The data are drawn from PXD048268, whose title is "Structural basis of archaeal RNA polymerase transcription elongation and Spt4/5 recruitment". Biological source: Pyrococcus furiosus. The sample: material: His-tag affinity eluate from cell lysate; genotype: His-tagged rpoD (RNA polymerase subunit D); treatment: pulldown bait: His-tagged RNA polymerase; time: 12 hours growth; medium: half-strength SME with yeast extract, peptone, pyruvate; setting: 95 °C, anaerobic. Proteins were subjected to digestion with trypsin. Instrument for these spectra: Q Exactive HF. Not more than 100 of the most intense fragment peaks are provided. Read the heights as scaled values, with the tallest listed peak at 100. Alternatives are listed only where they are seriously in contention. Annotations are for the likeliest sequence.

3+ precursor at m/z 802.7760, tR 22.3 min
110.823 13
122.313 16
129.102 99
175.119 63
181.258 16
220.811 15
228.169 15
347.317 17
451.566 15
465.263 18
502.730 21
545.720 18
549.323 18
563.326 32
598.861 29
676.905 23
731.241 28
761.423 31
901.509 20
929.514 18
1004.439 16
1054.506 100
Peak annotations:
- y10, 1054.506
- b6, 761.423
- b8 +PA, 929.514
- b8^2, 465.263
- b10^2 +PV, 563.326
- b12^2 +VK, 676.905
- y1-H2O, 129.102
Possible peptides:
1. VRDVYKPAPVVKPTDDLSHAAK: possible, 60%